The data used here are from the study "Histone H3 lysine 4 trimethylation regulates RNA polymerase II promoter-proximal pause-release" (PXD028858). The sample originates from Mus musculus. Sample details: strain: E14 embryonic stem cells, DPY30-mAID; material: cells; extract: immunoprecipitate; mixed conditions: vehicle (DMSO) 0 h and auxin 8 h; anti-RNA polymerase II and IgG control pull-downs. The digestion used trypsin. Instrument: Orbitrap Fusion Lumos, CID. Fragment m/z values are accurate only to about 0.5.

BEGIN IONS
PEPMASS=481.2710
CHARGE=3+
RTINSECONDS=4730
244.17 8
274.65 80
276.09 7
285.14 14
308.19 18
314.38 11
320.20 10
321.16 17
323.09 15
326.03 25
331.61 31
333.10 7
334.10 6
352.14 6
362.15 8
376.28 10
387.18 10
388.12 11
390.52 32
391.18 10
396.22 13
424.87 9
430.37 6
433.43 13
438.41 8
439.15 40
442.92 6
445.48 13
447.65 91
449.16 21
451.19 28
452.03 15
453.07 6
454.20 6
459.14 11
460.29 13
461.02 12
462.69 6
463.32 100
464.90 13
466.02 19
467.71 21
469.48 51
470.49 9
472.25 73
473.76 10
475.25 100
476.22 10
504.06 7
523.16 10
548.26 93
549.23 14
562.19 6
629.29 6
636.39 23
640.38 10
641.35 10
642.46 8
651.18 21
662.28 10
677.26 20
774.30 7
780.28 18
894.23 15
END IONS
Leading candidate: [TMTpro]-M[Oxidation]AQENPK[TMTpro] (0.99)
Mods: a TMTpro tag on the N-terminus, oxidation on M1 and a TMTpro tag on K7; Monoisotopic mass: 1440.7892 Da; Mass error: +1.4 ppm; Bond coverage: 5 of 6; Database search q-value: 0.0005; Precursor neutral mass: 1440.791 Da
Peak annotations:
* 274.65 = y2++
* 331.61 = y3++
* 390.52 = b4++
* 396.22 = y4++
* 447.65 = b5++
* 451.19 = y1
* 460.29 = y5++
* 475.25 = precursor-H2O+++
* 523.16 = b2
* 548.26 = y2
* 549.23 = y2 isotope
* 651.18 = b3
* 662.28 = y3
* 774.30 = y4-NH3
* 780.28 = b4
* 894.23 = b5